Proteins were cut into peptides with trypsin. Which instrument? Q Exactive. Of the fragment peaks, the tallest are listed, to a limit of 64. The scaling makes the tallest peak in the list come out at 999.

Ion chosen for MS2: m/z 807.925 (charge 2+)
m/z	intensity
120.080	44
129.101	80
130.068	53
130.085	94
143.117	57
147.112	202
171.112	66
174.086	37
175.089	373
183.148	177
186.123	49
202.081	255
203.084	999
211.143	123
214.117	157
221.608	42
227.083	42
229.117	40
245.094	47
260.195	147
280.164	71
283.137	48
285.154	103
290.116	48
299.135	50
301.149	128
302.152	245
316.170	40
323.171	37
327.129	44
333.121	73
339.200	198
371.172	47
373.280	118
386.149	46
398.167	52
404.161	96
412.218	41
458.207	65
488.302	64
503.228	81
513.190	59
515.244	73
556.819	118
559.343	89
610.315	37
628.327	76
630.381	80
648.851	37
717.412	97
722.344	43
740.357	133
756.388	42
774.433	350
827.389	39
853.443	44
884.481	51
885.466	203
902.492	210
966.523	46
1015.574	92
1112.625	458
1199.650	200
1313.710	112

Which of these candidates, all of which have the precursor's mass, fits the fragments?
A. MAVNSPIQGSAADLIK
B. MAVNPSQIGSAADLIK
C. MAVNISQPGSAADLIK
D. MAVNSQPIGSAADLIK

The answer is MAVNSPIQGSAADLIK, option A.

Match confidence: 99%
Ions assigned:
147.112	y1
260.195	y2
373.280	y3
488.302	y4
559.343	y5
630.381	y6
717.412	y7
774.433	y8
902.492	y9
1015.574	y10
1112.625	y11
556.819	y11^2+
1199.650	y12
1313.710	y13
203.084	b2
302.152	b3
503.228	b5
129.101	y1-H2O
130.085	y1-NH3
884.481	y9-H2O
885.466	y9-NH3
175.089	a2
143.117	int. AV-CO
171.112	int. AV
174.086	int. NS-CO
183.148	int. PI-CO
186.123	int. VN-CO
202.081	int. NS
211.143	int. PI
214.117	int. VN
229.117	int. DL
283.137	int. VNS-H2O
285.154	int. AVN
299.135	int. NSP
301.149	int. VNS
339.200	int. PIQ
412.218	int. NSPI